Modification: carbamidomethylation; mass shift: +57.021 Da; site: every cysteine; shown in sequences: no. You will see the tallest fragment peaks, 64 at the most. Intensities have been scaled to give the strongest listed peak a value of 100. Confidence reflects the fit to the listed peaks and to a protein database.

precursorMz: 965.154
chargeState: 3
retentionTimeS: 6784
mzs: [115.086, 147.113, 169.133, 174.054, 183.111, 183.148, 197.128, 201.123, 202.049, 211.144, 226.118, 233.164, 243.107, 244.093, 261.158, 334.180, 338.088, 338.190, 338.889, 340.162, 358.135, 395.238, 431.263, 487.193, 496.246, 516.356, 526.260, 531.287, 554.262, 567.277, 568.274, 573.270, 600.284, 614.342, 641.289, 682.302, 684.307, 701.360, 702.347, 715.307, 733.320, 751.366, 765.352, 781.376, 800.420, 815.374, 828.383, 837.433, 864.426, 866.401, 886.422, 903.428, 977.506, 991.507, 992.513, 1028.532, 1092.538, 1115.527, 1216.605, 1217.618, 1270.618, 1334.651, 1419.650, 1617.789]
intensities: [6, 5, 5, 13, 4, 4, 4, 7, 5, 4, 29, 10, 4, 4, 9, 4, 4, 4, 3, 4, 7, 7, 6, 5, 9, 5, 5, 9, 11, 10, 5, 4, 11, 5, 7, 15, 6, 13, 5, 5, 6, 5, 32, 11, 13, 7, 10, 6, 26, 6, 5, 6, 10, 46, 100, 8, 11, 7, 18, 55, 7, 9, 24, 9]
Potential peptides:
1. FLIGIGQTEM(ox)AVSPVNQDIVSM(ox)GANAAK	90%
Modified residues: oxidation on M10 and oxidation on M22; Elemental formula: C124H205N33O42S2; Intensity explained: 25%; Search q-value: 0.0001; Residues whose order the peaks leave open: F1-L2, I3-G4, I5-V12, S13-V15, N16-Q17, S21-M22, G23-A27
Assigned peaks:
147.113 y(1)
201.123 y(2)-NH3
233.164 a(2)
261.158 b(2)
431.263 b(4)
531.287 y(6)
701.360 y(8)-CH4SO
765.352 y(8)
800.420 y(9)-CH4SO
864.426 y(9)
977.506 y(10)
1028.532 y(11)-CH4SO
1092.538 y(11)
1334.651 y(13)
1617.789 y(16)

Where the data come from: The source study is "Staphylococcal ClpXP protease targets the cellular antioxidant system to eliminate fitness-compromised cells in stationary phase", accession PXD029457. The sample was obtained from Staphylococcus aureus. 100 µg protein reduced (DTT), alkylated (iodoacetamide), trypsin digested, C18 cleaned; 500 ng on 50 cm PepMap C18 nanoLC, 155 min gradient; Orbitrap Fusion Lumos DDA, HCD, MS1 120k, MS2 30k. Digestion of the proteins employed trypsin. Recorded on Orbitrap Fusion Lumos.